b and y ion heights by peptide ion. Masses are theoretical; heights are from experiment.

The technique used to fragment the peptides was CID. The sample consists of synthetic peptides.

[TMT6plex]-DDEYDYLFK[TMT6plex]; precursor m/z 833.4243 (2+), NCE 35
867.357=100 <b5>
799.492=94 <y4>
460.224=38 <b2>
376.276=32 <y1>
1206.624=32 <y7>
523.344=29 <y2>
1143.504=28 <b7>
752.330=24 <b4>
589.267=21 <b3>
1030.420=20 <b6>
1077.582=20 <y6>
1290.573=18 <b8>
636.428=16 <y3>
914.518=13 <y5>
1321.651=12 <y8>
345.197=11 <b1>
457.763=3 <y5^2>
603.816=1 <y7^2>

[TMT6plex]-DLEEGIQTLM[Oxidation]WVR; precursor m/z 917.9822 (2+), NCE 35
886.472=100 <b6>
587.324=2 <b3>
716.366=2 <b4>
345.197=1 <b1>
1119.598=1 <y9>

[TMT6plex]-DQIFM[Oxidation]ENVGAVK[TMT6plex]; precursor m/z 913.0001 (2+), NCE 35
376.276=100 <y1>
603.403=99 <y4>
816.514=89 <y6>
586.340=69 <b3>
945.557=62 <y7>
733.408=61 <b4>
1449.724=51 <b11>
345.197=50 <b1>
473.256=49 <b2>
1222.598=47 <b8>
1239.661=47 <y9>
475.344=43 <y2>
1009.486=35 <b6>
702.471=31 <y5>
1350.656=28 <b10>
1123.529=26 <b7>
1092.592=24 <y8>
546.381=22 <y3>
1279.619=18 <b9>
1352.745=17 <y10>
1480.803=17 <y11>
546.800=4 <y8^2>
740.905=1 <y11^2>

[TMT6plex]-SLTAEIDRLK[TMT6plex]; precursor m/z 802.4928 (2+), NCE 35
645.461=100 <y3>
959.525=86 <b7>
731.414=33 <b5>
376.276=29 <y1>
873.572=22 <y5>
1073.652=18 <y7>
614.859=17 <b9^2>
844.498=17 <b6>
1174.699=16 <y8>
430.286=15 <b2>
558.317=14 <b8^2>
1002.615=14 <y6>
489.360=13 <y2>
531.334=13 <b3>
602.371=13 <b4>
317.202=12 <b1>
760.488=12 <y4>
644.395=9 <y9^2>
1115.626=9 <b8>
1228.710=9 <b9>
1287.783=9 <y9>
587.853=3 <y8^2>
437.290=2 <y5^2>
537.329=2 <y7^2>
501.811=1 <y6^2>

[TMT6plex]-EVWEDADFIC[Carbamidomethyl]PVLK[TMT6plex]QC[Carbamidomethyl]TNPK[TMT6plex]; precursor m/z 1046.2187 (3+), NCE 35
1125.113=100 <y15^2>
888.430=74 <b5>
1332.664=71 <b18^2>
821.989=66 <y10^2>
1074.494=66 <b7>
473.328=60 <y2>
902.005=49 <y11^2>
1032.081=46 <y13^2>
1334.647=46 <b9>
1145.103=40 <b15^2>
1389.722=37 <y19^2>
1221.562=34 <b8>
1182.626=31 <y16^2>
1333.766=31 <y7>
958.547=29 <y12^2>
959.467=29 <b6>
1081.074=29 <b14^2>
1340.187=29 <y18^2>
976.508=26 <y6>
1089.594=26 <y14^2>
1247.148=26 <y17^2>
1494.677=26 <b10>
376.276=23 <y1>
723.929=23 <y8^2>
773.403=20 <b4>
1275.642=20 <b17^2>
1642.971=20 <y10>
458.281=17 <b2>
848.450=17 <y5>
1446.850=17 <y8>
359.213=14 <b1>
667.387=14 <y7^2>
1803.882=11 <b13>
587.371=9 <y3>
644.361=9 <b3>
688.419=9 <y4>
1225.118=9 <b16^2>
1803.002=9 <y11>
344.713=6 <y4^2>
1381.190=6 <b19^2>
1545.919=6 <y9>
1690.798=6 <b12>
1916.086=6 <y12>
1591.730=3 <b11>

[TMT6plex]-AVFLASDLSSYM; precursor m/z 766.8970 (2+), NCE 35
731.465=100 <b5>
1046.608=100 <b8>
1133.518=86 <y10>
1220.672=86 <b10>
660.428=71 <b4>
933.524=71 <b7>
802.329=57 <y7>
313.122=43 <y2>
400.154=43 <y3>
487.186=29 <y4>
547.344=29 <b3>
600.270=29 <y5>
715.297=29 <y6>
818.497=29 <b6>
873.366=29 <y8>
986.450=14 <y9>

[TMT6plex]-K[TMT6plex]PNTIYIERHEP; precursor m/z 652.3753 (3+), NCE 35
588.363=100 <b6^2>
899.571=96 <b4>
787.477=80 <b9^2>
450.289=60 <b4^2>
587.428=60 <b1>
709.426=60 <b8^2>
943.463=56 <y7>
506.831=52 <b5^2>
636.323=48 <y10^2>
294.218=32 <b1^2>
538.273=32 <y4>
920.528=28 <b11^2>
780.400=24 <y6>
399.766=20 <b3^2>
856.006=20 <b10^2>
1368.691=20 <y11>
579.301=16 <y9^2>
644.905=16 <b7^2>
667.316=16 <y5>
684.481=12 <b2>
684.849=12 <y11^2>
1056.547=12 <y8>
382.172=8 <y3>
472.235=8 <y7^2>
528.777=4 <y8^2>
798.524=4 <b3>
1012.656=4 <b5>
1157.595=4 <y9>

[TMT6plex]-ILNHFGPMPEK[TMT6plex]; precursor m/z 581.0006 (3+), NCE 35
602.371=100 <y3>
570.381=68 <b3>
456.338=49 <b2>
354.224=44 <b4^2>
707.440=43 <b4>
887.486=32 <y6>
301.689=23 <y3^2>
505.318=23 <y2>
517.781=23 <y7^2>
830.464=18 <y5>
376.276=13 <y1>
427.758=13 <b5^2>
854.509=12 <b5>
911.530=11 <b6>
415.736=10 <y5^2>
444.247=7 <y6^2>
733.412=6 <y4>
367.209=3 <y4^2>
683.363=3 <b10^2>
1034.554=2 <y7>
343.254=1 <b1>

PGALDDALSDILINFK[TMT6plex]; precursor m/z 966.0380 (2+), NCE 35
637.387=100 <y3>
863.555=80 <y5>
750.471=69 <y4>
1178.698=57 <y8>
376.276=49 <y1>
454.230=41 <b5>
523.344=41 <y2>
917.512=35 <y15^2>
569.257=33 <b6>
1181.605=33 <b12>
1291.782=29 <y9>
1477.846=29 <y11>
753.378=24 <b8>
976.639=24 <y6>
889.001=22 <y14^2>
1091.666=22 <y7>
1776.995=22 <y14>
1068.521=20 <b11>
640.294=18 <b7>
955.437=16 <b10>
1362.819=16 <y10>
796.940=14 <y12^2>
853.482=14 <y13^2>
840.410=12 <b9>
1294.689=12 <b13>
1592.873=10 <y12>
339.203=8 <b4>
1408.732=6 <b14>
1705.957=4 <y13>
1555.800=2 <b15>

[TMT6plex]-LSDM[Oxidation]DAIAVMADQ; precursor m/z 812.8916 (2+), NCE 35
1161.602=100 <b9>
464.181=51 <y4>
991.497=51 <b7>
634.286=32 <y6>
1062.534=31 <b8>
1292.643=26 <b10>
563.249=13 <y5>
1363.680=12 <b11>
1478.707=10 <b12>
878.413=9 <b6>
262.103=8 <y2>
333.140=8 <y3>
747.371=8 <y7>
545.313=3 <b3>
343.254=2 <b1>
692.349=2 <b4>
933.435=1 <y9>
1282.529=1 <y12>

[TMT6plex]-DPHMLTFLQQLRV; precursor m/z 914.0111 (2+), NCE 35
1482.825=100 <y12>
345.197=56 <b1>
1004.589=29 <y8>
1117.673=27 <y9>
1248.713=23 <y10>
855.472=21 <b12^2>
741.916=19 <y12^2>
823.433=16 <b5>
710.349=15 <b4>
579.309=11 <b3>
903.541=11 <y7>
756.473=10 <y6>
643.389=7 <y5>
1184.634=7 <b8>
720.879=6 <b10^2>
1071.549=6 <b7>
693.390=5 <y11^2>
515.330=4 <y4>
656.850=4 <b9^2>
777.421=4 <b11^2>
1385.772=4 <y11>
924.481=3 <b6>
1312.692=3 <b9>
387.271=2 <y3>
1440.751=2 <b10>
442.250=1 <b2>
462.744=1 <b6^2>
536.278=1 <b7^2>
559.340=1 <y9^2>
592.820=1 <b8^2>
1553.835=1 <b11>

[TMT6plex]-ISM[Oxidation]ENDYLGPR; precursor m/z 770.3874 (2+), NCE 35
935.434=100 <b6>
343.254=20 <b1>
834.410=20 <y7>
1197.521=20 <y10>

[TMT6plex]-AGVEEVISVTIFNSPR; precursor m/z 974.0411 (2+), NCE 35
814.451=100 <b6>
715.382=90 <b5>
933.515=80 <y8>
1020.547=80 <y9>
1133.631=80 <y10>
834.447=60 <y7>
927.535=60 <b7>
1014.567=50 <b8>
1361.742=50 <y12>
586.340=40 <b4>
1232.700=40 <y11>
1490.785=40 <y13>
301.207=30 <b1>
457.297=30 <b3>
1646.875=30 <y15>
358.229=20 <b2>
359.204=20 <y3>
473.247=20 <y4>
620.315=20 <y5>
733.399=20 <y6>
1113.635=20 <b9>
1474.835=20 <b12>
1589.853=20 <y14>
1214.683=10 <b10>
1327.767=10 <b11>
1588.878=10 <b13>

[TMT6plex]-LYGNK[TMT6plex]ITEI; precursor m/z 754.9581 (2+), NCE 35
689.411=100 <b8^2>
574.366=25 <b6^2>
624.889=23 <b7^2>
1166.662=23 <y8>
517.824=20 <b5^2>
1003.599=15 <y7>
343.254=14 <b1>
506.318=8 <b2>
677.382=6 <b4>
563.339=3 <b3>
832.534=3 <y5>
946.577=3 <y6>
1034.640=2 <b5>
583.835=1 <y8^2>
1147.724=1 <b6>